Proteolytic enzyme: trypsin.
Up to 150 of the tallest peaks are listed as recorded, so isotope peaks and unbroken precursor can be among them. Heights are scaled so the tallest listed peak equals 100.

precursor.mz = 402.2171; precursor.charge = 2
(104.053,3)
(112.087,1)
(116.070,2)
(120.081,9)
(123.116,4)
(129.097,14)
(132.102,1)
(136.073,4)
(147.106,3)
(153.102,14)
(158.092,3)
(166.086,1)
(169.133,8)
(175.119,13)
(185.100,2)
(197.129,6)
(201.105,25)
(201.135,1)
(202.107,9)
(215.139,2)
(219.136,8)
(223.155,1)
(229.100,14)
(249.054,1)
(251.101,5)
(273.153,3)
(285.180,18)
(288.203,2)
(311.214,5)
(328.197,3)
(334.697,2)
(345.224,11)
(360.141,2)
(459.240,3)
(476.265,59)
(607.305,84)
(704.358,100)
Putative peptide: VPMMGIR
P(correct): 0.99
Close rivals: none found
Chemical formula: C34H62N10O8S2 | Calculated monoisotopic mass: 802.4194 Da | Error: +0.4 ppm | Bond coverage: 6 of 6 | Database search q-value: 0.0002 | Order not fixed by the main ion series: none
Annotation:
  704.36 y6
  607.31 y5
  476.27 y4
  201.11 internal-PM-CO
  229.10 internal-PM
  175.12 y1
  345.22 y3
  202.11 internal-PM-CO isotope
  169.13 a2
  197.13 b2
  158.09 y1-NH3
  104.05 imm. M
  328.20 y3-NH3
  459.24 y4-NH3
  360.14 internal-PMM
  288.20 y2
  112.09 imm. R-NH3